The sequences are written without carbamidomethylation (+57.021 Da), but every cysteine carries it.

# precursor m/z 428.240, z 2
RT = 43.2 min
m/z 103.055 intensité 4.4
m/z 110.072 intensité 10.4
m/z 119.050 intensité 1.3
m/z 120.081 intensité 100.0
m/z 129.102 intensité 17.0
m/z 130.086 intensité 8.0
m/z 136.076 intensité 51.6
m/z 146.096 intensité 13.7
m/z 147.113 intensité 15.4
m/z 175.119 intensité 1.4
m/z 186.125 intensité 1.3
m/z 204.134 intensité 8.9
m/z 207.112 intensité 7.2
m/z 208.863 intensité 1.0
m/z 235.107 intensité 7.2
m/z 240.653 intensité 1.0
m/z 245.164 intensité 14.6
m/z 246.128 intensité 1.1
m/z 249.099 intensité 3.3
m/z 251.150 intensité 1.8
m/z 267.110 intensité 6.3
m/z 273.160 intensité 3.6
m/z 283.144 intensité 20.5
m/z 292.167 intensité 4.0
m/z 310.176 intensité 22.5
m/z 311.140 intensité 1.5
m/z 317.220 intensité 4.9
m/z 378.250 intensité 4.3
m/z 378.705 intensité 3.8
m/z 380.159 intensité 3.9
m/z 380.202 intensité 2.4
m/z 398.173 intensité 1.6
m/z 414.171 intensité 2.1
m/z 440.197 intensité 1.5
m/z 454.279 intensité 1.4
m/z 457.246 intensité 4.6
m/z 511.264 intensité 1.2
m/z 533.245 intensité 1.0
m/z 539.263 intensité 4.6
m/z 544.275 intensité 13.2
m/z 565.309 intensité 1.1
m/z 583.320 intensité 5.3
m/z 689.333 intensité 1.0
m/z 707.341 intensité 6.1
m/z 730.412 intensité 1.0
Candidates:
* [Delta:H(2)C(2)]-VFEHIGK [80%]
Observed mass: 854.465 Da
Explained peaks:
m/z 103.055 intensité 4.4 "n/a"
m/z 110.072 intensité 10.4 "imm(H)"
m/z 119.050 intensité 1.3 "n/a"
m/z 120.081 intensité 100.0 "imm(F)"
m/z 129.102 intensité 17.0 "y1-H2O"
m/z 130.086 intensité 8.0 "y1-NH3"
m/z 136.076 intensité 51.6 "n/a"
m/z 146.096 intensité 13.7 "n/a"
m/z 147.113 intensité 15.4 "y1"
m/z 175.119 intensité 1.4 "n/a"
m/z 186.125 intensité 1.3 "y2-H2O"
m/z 204.134 intensité 8.9 "y2"
m/z 207.112 intensité 7.2 "n/a"
m/z 208.863 intensité 1.0 "n/a"
m/z 235.107 intensité 7.2 "n/a"
m/z 240.653 intensité 1.0 "n/a"
m/z 245.164 intensité 14.6 "a2"
m/z 246.128 intensité 1.1 "n/a"
m/z 249.099 intensité 3.3 "int EH-H2O"
m/z 251.150 intensité 1.8 "int HI"
m/z 267.110 intensité 6.3 "int EH"
m/z 273.160 intensité 3.6 "b2"
m/z 283.144 intensité 20.5 "n/a"
m/z 292.167 intensité 4.0 "y5²⁺"
m/z 310.176 intensité 22.5 "n/a"
m/z 311.140 intensité 1.5 "n/a"
m/z 317.220 intensité 4.9 "y3"
m/z 378.250 intensité 4.3 "n/a"
m/z 378.705 intensité 3.8 "n/a"
m/z 380.159 intensité 3.9 "n/a"
m/z 380.202 intensité 2.4 "n/a"
m/z 398.173 intensité 1.6 "n/a"
m/z 414.171 intensité 2.1 "n/a"
m/z 440.197 intensité 1.5 "n/a"
m/z 454.279 intensité 1.4 "y4"
m/z 457.246 intensité 4.6 "n/a"
m/z 511.264 intensité 1.2 "a4"
m/z 533.245 intensité 1.0 "n/a"
m/z 539.263 intensité 4.6 "b4"
m/z 544.275 intensité 13.2 "n/a"
m/z 565.309 intensité 1.1 "y5-H2O"
m/z 583.320 intensité 5.3 "y5"
m/z 689.333 intensité 1.0 "n/a"
m/z 707.341 intensité 6.1 "n/a"
m/z 730.412 intensité 1.0 "n/a"

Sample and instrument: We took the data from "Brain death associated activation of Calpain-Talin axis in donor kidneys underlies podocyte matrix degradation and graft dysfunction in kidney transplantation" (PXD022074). The sample derives from Homo sapiens. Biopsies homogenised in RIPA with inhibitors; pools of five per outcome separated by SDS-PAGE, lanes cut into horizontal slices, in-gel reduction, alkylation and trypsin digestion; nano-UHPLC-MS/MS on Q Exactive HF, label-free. Conditions of this sample: run type: fraction series; material: kidney cortex biopsy, pooled; fraction: gel slice 12. Peptides were produced with trypsin as the protease. The instrument was Q Exactive HF.